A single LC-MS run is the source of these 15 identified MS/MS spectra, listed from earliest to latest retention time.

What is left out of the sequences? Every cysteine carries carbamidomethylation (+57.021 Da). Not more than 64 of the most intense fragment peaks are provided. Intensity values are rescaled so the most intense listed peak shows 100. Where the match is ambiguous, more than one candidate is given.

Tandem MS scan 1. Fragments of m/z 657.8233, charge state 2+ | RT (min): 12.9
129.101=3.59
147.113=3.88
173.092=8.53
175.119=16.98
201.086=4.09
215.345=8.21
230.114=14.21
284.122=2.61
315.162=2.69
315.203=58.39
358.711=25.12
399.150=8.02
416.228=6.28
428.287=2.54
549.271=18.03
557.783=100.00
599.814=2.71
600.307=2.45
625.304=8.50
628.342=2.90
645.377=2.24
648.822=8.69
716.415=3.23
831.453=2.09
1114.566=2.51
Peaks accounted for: 173.092 (a2); 175.119 (y1); 201.086 (b2); 284.122 (internal EPG); 358.711 (y7 2+); 399.150 (internal PGED); 416.228 (y8 2+); 549.271 (y11-NH3 2+); 557.783 (y11 2+); 645.377 (y6); 648.822 (prec-H2O 2+); 716.415 (y7); 831.453 (y8); 1114.566 (y11)
Leading candidate: AEPGEDAATAARR (good)
PTMs: none
Chemical formula: C52H87N19O21
Calculated monoisotopic mass: 1313.6324 Da
Precursor error: -0.3 ppm
Explained intensity: 65%
Bond coverage: 5 of 12

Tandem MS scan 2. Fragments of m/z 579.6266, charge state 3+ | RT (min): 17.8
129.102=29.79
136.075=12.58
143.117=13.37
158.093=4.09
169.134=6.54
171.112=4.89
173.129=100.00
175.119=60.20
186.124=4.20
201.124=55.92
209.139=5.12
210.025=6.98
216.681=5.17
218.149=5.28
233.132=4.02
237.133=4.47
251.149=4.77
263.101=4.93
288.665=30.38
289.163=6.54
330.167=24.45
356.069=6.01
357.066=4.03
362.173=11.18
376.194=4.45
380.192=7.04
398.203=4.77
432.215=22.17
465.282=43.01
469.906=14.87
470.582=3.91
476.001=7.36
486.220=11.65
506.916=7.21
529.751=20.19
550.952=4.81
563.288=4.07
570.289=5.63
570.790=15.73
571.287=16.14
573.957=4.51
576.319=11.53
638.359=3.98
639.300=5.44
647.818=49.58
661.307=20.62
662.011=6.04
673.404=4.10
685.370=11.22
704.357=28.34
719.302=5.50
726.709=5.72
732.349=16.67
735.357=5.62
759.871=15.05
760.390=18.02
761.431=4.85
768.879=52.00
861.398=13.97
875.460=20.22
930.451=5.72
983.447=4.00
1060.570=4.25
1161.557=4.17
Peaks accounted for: 158.093 (y1-NH3); 173.129 (a2); 175.119 (y1); 201.124 (b2); 209.139 (internal HV-CO); 237.133 (internal HV); 251.149 (internal LH); 288.665 (y5 2+); 330.167 (b3); 380.192 (internal ELH); 469.906 (y12 3+); 529.751 (y9 2+); 570.289 (y10-H2O 2+); 573.957 (prec-NH3 3+); 576.319 (y5); 639.300 (y11-NH3 2+); 647.818 (y11 2+); 704.357 (y12 2+); 759.871 (y13-H2O 2+); 768.879 (y13 2+); 1161.557 (b10)
Leading candidate: SLELHVEHTDTSGRR (good)
PTMs: none
Chemical formula: C71H117N25O26
Calculated monoisotopic mass: 1735.8602 Da
Precursor error: -1.3 ppm
Explained intensity: 55%
Bond coverage: 6 of 14

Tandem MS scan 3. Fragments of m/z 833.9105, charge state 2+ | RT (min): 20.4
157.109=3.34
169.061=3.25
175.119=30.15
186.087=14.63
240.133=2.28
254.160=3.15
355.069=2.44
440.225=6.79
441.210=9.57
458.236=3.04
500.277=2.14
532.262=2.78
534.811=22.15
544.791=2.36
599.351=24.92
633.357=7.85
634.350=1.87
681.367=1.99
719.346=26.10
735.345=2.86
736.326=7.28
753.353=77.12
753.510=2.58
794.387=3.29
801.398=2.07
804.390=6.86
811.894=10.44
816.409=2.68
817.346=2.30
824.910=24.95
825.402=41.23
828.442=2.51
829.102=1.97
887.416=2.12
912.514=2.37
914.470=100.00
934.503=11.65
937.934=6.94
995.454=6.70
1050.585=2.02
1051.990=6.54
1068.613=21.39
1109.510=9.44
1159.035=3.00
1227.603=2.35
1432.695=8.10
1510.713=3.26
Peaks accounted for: 157.109 (y1-H2O); 175.119 (y1); 240.133 (internal PAA); 254.160 (b2); 440.225 (b4); 532.262 (b11 2+); 735.345 (b7-H2O); 736.326 (b7-NH3); 753.353 (b7); 824.910 (prec-H2O 2+); 825.402 (prec-NH3 2+); 914.470 (y9); 1227.603 (y12); 1510.713 (y15)
Leading candidate: RPGETPDPAAAATQER (good)
PTMs: none
Chemical formula: C68H111N23O26
Calculated monoisotopic mass: 1665.8071 Da
Precursor error: -0.4 ppm
Explained intensity: 56%
Bond coverage: 6 of 15

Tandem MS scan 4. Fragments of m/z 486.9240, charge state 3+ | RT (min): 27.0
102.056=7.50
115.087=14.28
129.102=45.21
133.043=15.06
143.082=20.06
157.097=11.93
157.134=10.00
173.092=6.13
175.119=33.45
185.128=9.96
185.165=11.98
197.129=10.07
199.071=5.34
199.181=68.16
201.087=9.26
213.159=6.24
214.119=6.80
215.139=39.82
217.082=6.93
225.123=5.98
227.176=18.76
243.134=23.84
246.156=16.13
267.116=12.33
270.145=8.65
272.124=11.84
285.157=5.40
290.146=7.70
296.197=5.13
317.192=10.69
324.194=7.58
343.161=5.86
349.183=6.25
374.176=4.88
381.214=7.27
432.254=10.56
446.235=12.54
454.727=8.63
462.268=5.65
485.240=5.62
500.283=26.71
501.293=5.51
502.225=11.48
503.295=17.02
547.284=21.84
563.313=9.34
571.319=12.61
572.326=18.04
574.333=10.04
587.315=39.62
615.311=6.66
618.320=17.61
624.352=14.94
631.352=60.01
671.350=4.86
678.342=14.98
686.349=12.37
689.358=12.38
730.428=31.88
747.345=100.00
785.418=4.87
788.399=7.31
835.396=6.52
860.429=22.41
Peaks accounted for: 102.056 (imm(E)); 129.102 (a2); 157.097 (b2); 175.119 (y1); 246.156 (y2); 272.124 (b3)
Leading candidate: GVDGVEAATLKGDAR (good)
PTMs: none
Chemical formula: C60H103N19O23
Calculated monoisotopic mass: 1457.7474 Da
Precursor error: +1.9 ppm
Explained intensity: 12%
Bond coverage: 4 of 14
Probably co-isolated: ELVGAATGVR (2+), giving 243.134 (b2); 432.254 (y4); 503.295 (y5); 574.333 (y6); 631.352 (y7)

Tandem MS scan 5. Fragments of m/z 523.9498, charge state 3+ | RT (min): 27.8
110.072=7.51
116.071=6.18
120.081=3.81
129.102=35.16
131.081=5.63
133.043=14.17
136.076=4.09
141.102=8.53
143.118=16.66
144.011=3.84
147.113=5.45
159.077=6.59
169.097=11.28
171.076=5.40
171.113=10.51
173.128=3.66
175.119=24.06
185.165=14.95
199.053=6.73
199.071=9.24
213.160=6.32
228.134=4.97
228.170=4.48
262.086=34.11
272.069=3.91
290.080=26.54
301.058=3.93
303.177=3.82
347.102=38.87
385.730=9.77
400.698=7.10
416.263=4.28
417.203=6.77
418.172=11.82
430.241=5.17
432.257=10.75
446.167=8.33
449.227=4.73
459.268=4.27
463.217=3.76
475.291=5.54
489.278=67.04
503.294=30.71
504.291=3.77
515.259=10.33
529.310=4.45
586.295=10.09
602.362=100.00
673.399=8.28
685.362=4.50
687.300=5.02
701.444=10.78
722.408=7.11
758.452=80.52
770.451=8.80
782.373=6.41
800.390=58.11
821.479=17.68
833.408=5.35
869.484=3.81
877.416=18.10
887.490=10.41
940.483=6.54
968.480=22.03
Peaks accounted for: 175.119 (y1); 228.134 (internal LGG); 385.730 (y8 2+); 400.698 (b8 2+); 432.257 (y4); 449.227 (b9 2+); 489.278 (y5); 602.362 (y6); 673.399 (y7); 685.362 (b7); 770.451 (y8); 782.373 (b8-H2O); 800.390 (b8); 940.483 (a10); 968.480 (b10)
Leading candidate: IARGETGDPALGGLSR (good)
PTMs: none
Chemical formula: C65H112N22O23
Calculated monoisotopic mass: 1568.8271 Da
Precursor error: +0.3 ppm
Explained intensity: 38%
Bond coverage: 7 of 15
Probably co-isolated: CEGVVSLQR (2+), giving 290.080 (b2); 303.177 (y2); 347.102 (b3); 416.263 (y3); 446.167 (b4); 503.294 (y4); 758.452 (y7); 887.490 (y8)

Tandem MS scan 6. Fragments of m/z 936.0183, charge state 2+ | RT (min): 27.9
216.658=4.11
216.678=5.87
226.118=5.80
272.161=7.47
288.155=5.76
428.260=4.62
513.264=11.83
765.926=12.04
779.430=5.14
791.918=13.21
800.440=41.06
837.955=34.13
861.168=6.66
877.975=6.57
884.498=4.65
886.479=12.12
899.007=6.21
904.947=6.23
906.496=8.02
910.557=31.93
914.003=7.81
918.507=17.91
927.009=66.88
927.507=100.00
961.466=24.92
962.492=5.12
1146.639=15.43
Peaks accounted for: 272.161 (y3); 428.260 (y4); 765.926 (y14 2+); 791.918 (b15-NH3 2+); 800.440 (b15 2+); 837.955 (y16 2+); 877.975 (y17-NH3 2+); 886.479 (y17 2+); 910.557 (y8); 927.009 (prec-H2O 2+); 927.507 (prec-NH3 2+); 961.466 (b10)
Leading candidate: VPGSPVAHTDRNVLRPVG (good)
PTMs: none
Chemical formula: C81H135N27O24
Calculated monoisotopic mass: 1870.0173 Da
Precursor error: +2.5 ppm
Explained intensity: 75%
Bond coverage: 6 of 17

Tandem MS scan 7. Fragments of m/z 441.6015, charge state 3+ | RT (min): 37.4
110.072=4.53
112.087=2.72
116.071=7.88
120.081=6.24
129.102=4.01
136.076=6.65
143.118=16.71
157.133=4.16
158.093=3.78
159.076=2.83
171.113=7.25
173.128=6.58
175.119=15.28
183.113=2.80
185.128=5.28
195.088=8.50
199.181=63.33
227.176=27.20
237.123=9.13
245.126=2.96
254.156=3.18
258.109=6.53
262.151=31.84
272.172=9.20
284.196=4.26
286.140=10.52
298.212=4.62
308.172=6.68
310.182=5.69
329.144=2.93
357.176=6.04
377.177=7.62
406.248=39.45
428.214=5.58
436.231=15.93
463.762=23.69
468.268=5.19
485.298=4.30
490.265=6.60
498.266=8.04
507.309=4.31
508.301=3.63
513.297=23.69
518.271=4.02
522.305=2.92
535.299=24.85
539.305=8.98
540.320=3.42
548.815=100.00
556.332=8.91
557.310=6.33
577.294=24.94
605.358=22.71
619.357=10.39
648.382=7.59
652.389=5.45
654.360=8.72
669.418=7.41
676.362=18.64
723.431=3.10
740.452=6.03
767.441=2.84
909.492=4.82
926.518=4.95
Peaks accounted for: 112.087 (imm(R-NH3)); 143.118 (internal AV-CO); 157.133 (internal LA-CO); 158.093 (y1-NH3); 171.113 (internal AV); 175.119 (y1); 185.128 (internal LA); 199.181 (a2); 227.176 (b2); 258.109 (internal DAA); 272.172 (y2); 284.196 (internal LAV); 286.140 (internal AVD); 298.212 (b3); 357.176 (internal AVDA); 406.248 (y8 2+); 463.762 (y9 2+); 468.268 (y4-NH3); 485.298 (y4); 513.297 (y10 2+); 539.305 (y5-NH3); 548.815 (y11 2+); 556.332 (y5); 605.358 (y12 2+); 652.389 (y6-NH3); 669.418 (y6); 723.431 (y7-NH3); 740.452 (y7); 909.492 (y9-NH3); 926.518 (y9)
Leading candidate: LLAVDAAIAGRPR (firm)
PTMs: none
Chemical formula: C58H103N19O16
Calculated monoisotopic mass: 1321.7830 Da
Precursor error: -0.3 ppm
Explained intensity: 62%
Bond coverage: 11 of 12

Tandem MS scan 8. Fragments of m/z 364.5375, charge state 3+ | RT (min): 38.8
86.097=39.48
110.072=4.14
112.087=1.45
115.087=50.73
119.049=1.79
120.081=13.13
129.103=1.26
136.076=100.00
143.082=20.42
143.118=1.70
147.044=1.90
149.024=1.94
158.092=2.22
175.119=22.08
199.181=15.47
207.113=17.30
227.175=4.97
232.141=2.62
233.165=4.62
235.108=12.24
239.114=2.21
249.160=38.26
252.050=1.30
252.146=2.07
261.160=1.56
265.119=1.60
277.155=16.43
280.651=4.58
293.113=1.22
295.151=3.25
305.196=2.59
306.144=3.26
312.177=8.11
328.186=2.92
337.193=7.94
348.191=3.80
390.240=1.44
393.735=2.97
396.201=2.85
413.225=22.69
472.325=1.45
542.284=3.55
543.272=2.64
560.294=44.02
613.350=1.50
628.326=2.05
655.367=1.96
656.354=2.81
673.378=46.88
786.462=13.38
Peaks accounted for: 86.097 (imm(L/I)); 110.072 (imm(H)); 112.087 (imm(R-NH3)); 115.087 (a2); 120.081 (imm(F)); 136.076 (imm(Y)); 143.082 (b2); 158.092 (y1-NH3); 175.119 (y1); 199.181 (internal LL-CO); 207.113 (internal AY-CO); 227.175 (internal LL); 233.165 (internal LF-CO); 235.108 (internal AY); 239.114 (internal TH); 249.160 (internal YL-CO); 261.160 (internal LF); 277.155 (internal YL); 280.651 (y4 2+); 295.151 (y2-NH3); 306.144 (b3); 312.177 (y2); 328.186 (y5-H2O 2+); 337.193 (y5 2+); 348.191 (internal AYL); 390.240 (internal YLL); 393.735 (y6 2+); 396.201 (y3-NH3); 413.225 (y3); 542.284 (y4-H2O); 543.272 (y4-NH3); 560.294 (y4); 655.367 (y5-H2O); 656.354 (y5-NH3); 673.378 (y5); 786.462 (y6)
Leading candidate: AAYLLFTHR (firm)
PTMs: none
Chemical formula: C52H78N14O12
Calculated monoisotopic mass: 1090.5924 Da
Precursor error: -1.5 ppm
Explained intensity: 96%
Bond coverage: 7 of 8

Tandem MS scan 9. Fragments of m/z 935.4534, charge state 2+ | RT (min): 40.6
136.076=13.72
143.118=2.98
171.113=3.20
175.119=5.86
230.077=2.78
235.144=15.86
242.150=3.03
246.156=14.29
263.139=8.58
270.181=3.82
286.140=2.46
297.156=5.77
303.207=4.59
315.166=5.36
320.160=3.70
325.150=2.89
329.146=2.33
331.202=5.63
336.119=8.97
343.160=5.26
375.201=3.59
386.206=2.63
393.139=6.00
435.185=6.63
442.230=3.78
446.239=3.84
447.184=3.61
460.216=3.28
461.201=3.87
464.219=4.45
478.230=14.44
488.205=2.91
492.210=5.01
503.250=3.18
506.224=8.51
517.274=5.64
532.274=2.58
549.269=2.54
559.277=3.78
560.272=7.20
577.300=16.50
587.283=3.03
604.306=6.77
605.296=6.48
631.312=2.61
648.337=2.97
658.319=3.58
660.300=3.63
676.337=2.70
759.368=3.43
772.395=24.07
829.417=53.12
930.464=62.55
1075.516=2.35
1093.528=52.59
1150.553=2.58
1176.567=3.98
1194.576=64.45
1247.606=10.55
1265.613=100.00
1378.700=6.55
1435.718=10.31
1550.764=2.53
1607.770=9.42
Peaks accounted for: 136.076 (imm(Y)); 143.118 (internal GI-CO); 171.113 (internal GI); 175.119 (y1); 230.077 (internal GDG); 235.144 (a2); 242.150 (internal GIA); 246.156 (y2); 263.139 (b2); 286.140 (internal DGI); 320.160 (b3); 336.119 (internal YGD); 343.160 (internal GDGI); 375.201 (y3); 393.139 (internal YGDG); 435.185 (b4); 446.239 (y4); 492.210 (b5); 517.274 (y5); 577.300 (a6); 587.283 (b6-H2O); 604.306 (y6); 605.296 (b6); 648.337 (a7); 658.319 (b7-H2O); 676.337 (b7); 759.368 (b8-H2O); 772.395 (y8); 829.417 (y9); 930.464 (y10); 1075.516 (y11-H2O); 1093.528 (y11); 1176.567 (y12-H2O); 1194.576 (y12); 1247.606 (y13-H2O); 1265.613 (y13); 1378.700 (y14); 1435.718 (y15); 1607.770 (y17)
Leading candidate: VYGDGIATYTGPASAAEAR (firm)
PTMs: none
Chemical formula: C81H124N22O29
Calculated monoisotopic mass: 1868.8905 Da
Precursor error: +1.0 ppm
Explained intensity: 84%
Bond coverage: 16 of 18

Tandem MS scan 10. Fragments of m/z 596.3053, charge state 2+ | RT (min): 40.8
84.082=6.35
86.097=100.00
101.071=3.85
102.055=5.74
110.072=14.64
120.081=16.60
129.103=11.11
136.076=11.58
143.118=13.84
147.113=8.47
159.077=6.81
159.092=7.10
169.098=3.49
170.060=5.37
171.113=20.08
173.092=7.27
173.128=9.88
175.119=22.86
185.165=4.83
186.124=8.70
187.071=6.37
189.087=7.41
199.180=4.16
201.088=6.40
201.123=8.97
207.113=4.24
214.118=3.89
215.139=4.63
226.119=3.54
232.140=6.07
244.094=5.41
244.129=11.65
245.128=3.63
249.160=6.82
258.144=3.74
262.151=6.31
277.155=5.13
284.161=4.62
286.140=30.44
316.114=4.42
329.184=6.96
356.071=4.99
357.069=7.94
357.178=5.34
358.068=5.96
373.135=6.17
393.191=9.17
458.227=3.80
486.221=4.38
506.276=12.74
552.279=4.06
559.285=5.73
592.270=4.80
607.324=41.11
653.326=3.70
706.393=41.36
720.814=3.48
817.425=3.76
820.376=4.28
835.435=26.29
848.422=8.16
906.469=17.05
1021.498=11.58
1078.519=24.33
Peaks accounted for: 86.097 (imm(L/I)); 102.055 (imm(E)); 143.118 (a2); 159.077 (internal DA-CO); 171.113 (b2); 173.092 (internal AE-CO); 173.128 (internal VT-CO); 175.119 (y1); 187.071 (internal DA); 201.088 (internal AE); 201.123 (internal VT); 215.139 (internal TL); 244.094 (internal GDA); 245.128 (y2-NH3); 258.144 (a3); 262.151 (y2); 286.140 (b3); 316.114 (internal DAE); 329.184 (a4); 357.178 (b4); 373.135 (internal GDAE); 393.191 (y3); 458.227 (a5); 486.221 (b5); 506.276 (y4); 607.324 (y5); 706.393 (y6); 817.425 (y7-H2O); 835.435 (y7); 906.469 (y8); 1021.498 (y9); 1078.519 (y10)
Leading candidate: LGDAEVTLMSR (firm)
PTMs: none
Chemical formula: C49H86N14O18S
Calculated monoisotopic mass: 1190.5965 Da
Precursor error: -0.4 ppm
Explained intensity: 69%
Bond coverage: 10 of 10

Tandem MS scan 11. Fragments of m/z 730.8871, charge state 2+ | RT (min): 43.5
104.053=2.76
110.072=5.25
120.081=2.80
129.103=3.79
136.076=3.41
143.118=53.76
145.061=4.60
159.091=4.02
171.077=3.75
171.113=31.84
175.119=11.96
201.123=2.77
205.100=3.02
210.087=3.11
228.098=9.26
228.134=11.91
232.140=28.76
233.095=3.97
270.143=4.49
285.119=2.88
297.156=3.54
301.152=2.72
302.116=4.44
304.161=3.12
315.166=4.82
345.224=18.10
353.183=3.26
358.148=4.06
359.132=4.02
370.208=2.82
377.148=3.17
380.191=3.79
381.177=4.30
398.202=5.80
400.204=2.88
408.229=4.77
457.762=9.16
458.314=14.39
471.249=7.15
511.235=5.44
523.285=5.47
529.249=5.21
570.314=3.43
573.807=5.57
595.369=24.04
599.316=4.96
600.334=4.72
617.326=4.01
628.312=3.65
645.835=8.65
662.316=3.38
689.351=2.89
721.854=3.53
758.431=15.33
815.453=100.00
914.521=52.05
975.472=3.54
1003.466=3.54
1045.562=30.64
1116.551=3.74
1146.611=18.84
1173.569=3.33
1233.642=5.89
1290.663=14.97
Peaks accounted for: 104.053 (imm(M)); 110.072 (imm(H)); 136.076 (imm(Y)); 143.118 (a2); 145.061 (internal GS); 171.113 (b2); 175.119 (y1); 205.100 (internal TM-CO); 228.134 (b3); 232.140 (y2); 233.095 (internal TM); 297.156 (b4-H2O); 315.166 (b4); 345.224 (y3); 377.148 (internal GSTM); 398.202 (b5-H2O); 408.229 (y7 2+); 457.762 (y8 2+); 523.285 (y9 2+); 529.249 (b6-H2O); 573.807 (y10 2+); 595.369 (y5); 617.326 (y11 2+); 628.312 (b7-H2O); 645.835 (y12 2+); 758.431 (y6); 815.453 (y7); 914.521 (y8); 975.472 (a10); 1003.466 (b10); 1045.562 (y9); 1116.551 (b11); 1146.611 (y10); 1233.642 (y11); 1290.663 (y12)
Leading candidate: GLGSTMVGYHLIGR (firm)
PTMs: none
Chemical formula: C64H105N19O18S
Calculated monoisotopic mass: 1459.7606 Da
Precursor error: -0.6 ppm
Explained intensity: 80%
Bond coverage: 12 of 13

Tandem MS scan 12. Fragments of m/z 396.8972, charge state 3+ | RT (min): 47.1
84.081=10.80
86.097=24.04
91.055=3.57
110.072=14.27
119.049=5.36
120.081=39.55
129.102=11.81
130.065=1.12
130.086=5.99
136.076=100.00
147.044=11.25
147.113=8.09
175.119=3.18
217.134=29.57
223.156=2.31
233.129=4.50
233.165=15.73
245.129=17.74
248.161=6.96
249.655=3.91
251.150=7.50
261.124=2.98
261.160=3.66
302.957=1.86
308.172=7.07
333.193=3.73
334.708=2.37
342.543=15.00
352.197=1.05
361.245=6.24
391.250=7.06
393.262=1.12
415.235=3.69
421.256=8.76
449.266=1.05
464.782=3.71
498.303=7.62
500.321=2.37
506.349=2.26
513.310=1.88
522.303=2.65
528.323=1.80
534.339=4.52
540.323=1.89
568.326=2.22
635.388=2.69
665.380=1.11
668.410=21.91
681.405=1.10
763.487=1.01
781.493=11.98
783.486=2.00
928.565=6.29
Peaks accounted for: 84.081 (imm(K-NH3)); 86.097 (imm(L/I)); 110.072 (imm(H)); 120.081 (imm(F)); 129.102 (y1-H2O); 130.086 (y1-NH3); 136.076 (imm(Y)); 147.113 (y1); 217.134 (internal PF-CO); 223.156 (internal IH-CO); 233.129 (a2); 233.165 (internal FL-CO); 245.129 (internal PF); 248.161 (y2); 249.655 (y4 2+); 251.150 (internal IH); 261.124 (b2); 261.160 (internal FL); 308.172 (internal GIH); 334.708 (y6 2+); 342.543 (y9 3+); 352.197 (internal HLT); 361.245 (y3); 391.250 (y7 2+); 415.235 (internal PFLG); 421.256 (internal LGIH); 464.782 (y8 2+); 498.303 (y4); 513.310 (y9 2+); 665.380 (internal PFLGIH); 668.410 (y6); 763.487 (y7-H2O); 781.493 (y7); 928.565 (y8)
Leading candidate: YPFLGIHLTK (firm)
PTMs: none
Chemical formula: C59H89N13O13
Calculated monoisotopic mass: 1187.6703 Da
Precursor error: -0.4 ppm
Explained intensity: 88%
Bond coverage: 8 of 9

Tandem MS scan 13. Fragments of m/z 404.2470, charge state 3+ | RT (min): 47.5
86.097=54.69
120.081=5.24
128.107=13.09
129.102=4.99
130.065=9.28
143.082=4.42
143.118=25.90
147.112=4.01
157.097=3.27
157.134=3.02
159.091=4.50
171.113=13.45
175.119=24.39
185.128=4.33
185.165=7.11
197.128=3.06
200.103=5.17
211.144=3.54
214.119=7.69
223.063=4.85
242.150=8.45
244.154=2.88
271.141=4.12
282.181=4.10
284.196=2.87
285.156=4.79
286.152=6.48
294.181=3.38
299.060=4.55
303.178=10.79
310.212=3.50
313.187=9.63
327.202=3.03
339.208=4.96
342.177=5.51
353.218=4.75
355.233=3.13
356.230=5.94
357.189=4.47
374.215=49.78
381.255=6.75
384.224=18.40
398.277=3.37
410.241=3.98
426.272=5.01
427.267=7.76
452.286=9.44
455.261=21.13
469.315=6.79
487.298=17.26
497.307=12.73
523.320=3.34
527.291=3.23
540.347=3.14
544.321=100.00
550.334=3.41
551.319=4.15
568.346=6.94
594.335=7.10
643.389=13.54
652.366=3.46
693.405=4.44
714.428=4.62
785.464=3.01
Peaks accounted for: 86.097 (imm(L/I)); 129.102 (internal VG-CO); 143.082 (internal AA); 143.118 (a2); 157.097 (internal VG); 157.134 (internal IA-CO); 171.113 (b2); 175.119 (y1); 185.128 (internal IA); 200.103 (internal AQ); 214.119 (internal AAA); 242.150 (internal GIA); 244.154 (y4 2+); 284.196 (b3); 285.156 (internal AAAA); 286.152 (y2-NH3); 303.178 (y2); 313.187 (internal LAQ); 327.202 (internal IAAA); 355.233 (b4); 357.189 (y3-NH3); 374.215 (y3); 398.277 (a5); 426.272 (b5); 469.315 (a6); 487.298 (y4); 497.307 (b6); 527.291 (y5-NH3); 540.347 (a7); 544.321 (y5); 550.334 (b7-H2O); 568.346 (b7); 643.389 (y6); 714.428 (y7); 785.464 (y8)
Leading candidate: LGIAAAAVGLAQR (firm)
PTMs: none
Chemical formula: C53H95N17O15
Calculated monoisotopic mass: 1209.7194 Da
Precursor error: -0.2 ppm
Explained intensity: 70%
Bond coverage: 11 of 12

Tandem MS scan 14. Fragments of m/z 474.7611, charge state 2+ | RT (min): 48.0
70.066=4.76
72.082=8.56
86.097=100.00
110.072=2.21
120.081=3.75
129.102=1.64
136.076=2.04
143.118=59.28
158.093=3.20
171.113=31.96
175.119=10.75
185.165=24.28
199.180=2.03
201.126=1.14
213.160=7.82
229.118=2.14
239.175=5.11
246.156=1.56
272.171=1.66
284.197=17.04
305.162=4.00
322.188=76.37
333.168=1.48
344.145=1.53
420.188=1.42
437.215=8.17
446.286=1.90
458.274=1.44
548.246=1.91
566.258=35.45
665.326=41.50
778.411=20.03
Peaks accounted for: 72.082 (imm(V)); 86.097 (imm(L/I)); 120.081 (imm(F)); 143.118 (a2); 158.093 (y1-NH3); 171.113 (b2); 175.119 (y1); 185.165 (internal LV-CO); 201.126 (internal VE-CO); 213.160 (internal LV); 229.118 (internal VE); 284.197 (b3); 305.162 (y2-NH3); 322.188 (y2); 333.168 (y5 2+); 344.145 (internal VED); 420.188 (y3-NH3); 437.215 (y3); 548.246 (y4-H2O); 566.258 (y4); 665.326 (y5); 778.411 (y6)
Leading candidate: GLLVEDFR (firm)
PTMs: none
Chemical formula: C43H69N11O13
Calculated monoisotopic mass: 947.5076 Da
Precursor error: +0.0 ppm
Explained intensity: 95%
Bond coverage: 6 of 7

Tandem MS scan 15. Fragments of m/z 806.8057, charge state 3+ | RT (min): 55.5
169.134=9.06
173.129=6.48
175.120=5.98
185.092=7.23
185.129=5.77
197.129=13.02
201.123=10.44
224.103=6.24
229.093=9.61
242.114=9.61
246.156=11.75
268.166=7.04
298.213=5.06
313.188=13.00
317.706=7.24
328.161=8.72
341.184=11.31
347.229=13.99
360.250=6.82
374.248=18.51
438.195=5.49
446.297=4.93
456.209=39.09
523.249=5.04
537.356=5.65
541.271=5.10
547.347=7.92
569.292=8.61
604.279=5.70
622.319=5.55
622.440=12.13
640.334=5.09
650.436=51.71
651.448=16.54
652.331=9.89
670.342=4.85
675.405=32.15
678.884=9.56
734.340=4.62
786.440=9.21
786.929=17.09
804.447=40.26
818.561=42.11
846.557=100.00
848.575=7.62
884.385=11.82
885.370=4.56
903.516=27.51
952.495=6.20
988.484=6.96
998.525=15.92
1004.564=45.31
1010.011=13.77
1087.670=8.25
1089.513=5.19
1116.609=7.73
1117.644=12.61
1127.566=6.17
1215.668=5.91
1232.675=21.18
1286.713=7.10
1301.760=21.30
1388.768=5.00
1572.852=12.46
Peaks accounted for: 169.134 (internal PV-CO); 173.129 (internal TV-CO); 185.092 (internal PS); 197.129 (internal PV); 201.123 (internal TV); 224.103 (internal PSG-H2O); 242.114 (internal PSG); 341.184 (internal VPSG); 347.229 (y3); 374.248 (b7 2+); 446.297 (y4); 456.209 (internal PSGVD); 537.356 (b5); 547.347 (y5); 569.292 (internal PSGVDI); 622.440 (a6); 650.436 (b6); 675.405 (y7); 786.440 (y8-H2O); 786.929 (y16 2+); 804.447 (y8); 818.561 (a8); 846.557 (b8); 903.516 (y9); 1004.564 (y10); 1087.670 (b11); 1117.644 (y11); 1232.675 (y12); 1301.760 (b13); 1388.768 (y14); 1572.852 (y16)
Leading candidate: IGRLPIPVPSGVDITVEGATVTVK (firm)
PTMs: none
Chemical formula: C109H188N28O33
Calculated monoisotopic mass: 2417.3894 Da
Precursor error: +2.4 ppm
Explained intensity: 71%
Bond coverage: 15 of 23

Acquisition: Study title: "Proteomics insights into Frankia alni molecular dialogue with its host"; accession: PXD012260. Biological source: Frankia alni ACN14a. Conditions of this sample: strain: ACN14a. The sample was digested using trypsin. Instrument = Q Exactive.